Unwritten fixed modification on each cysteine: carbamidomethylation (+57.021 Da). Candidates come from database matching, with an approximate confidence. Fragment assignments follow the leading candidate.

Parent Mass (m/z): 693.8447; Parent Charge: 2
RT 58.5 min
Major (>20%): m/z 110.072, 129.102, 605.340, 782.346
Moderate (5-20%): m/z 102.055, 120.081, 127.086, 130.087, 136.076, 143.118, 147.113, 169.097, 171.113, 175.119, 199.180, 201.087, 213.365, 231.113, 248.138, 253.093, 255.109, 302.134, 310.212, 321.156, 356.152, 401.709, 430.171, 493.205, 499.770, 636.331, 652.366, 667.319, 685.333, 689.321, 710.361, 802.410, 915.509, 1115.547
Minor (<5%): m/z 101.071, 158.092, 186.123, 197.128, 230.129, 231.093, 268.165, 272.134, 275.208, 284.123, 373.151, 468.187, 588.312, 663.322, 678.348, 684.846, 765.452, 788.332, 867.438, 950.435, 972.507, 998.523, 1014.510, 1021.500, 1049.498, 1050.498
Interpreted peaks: 120.081 = immonium F, 136.076 = immonium Y, 143.118 = AV-CO internal, 158.092 = y1-NH3, 169.097 = PA internal, 171.113 = AV internal, 175.119 = y1, 255.109 = b2-NH3, 268.165 = PAV internal, 272.134 = b2, 284.123 = DPA internal, 321.156 = y2-NH3, 356.152 = b3-NH3, 588.312 = y5-NH3, 605.340 = y5, 636.331 = y10++, 667.319 = b5, 684.846 = precursor-H2O++, 685.333 = precursor-NH3++, 782.346 = b6, 867.438 = y7, 950.435 = b8, 1014.510 = y8, 1049.498 = b9, 1050.498 = b9 iso1, 1115.547 = y9
Likeliest peptide: DRTFFDPAVYR 99%
Modified residues: none
Calculated monoisotopic mass: 1385.6728 Da
Precursor mass error: +1.5 ppm
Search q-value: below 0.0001
From protein: Proline iminopeptidase (DPMN_057837, A0A9D4HFD0)
Residues: 82-92
Species: Dreissena polymorpha
Order not fixed by the main ion series: P7-A8

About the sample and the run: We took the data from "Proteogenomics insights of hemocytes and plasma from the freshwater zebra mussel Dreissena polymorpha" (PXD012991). Source organism: Dreissena polymorpha. Proteins were digested with trypsin. The mass spectrometer was Q Exactive.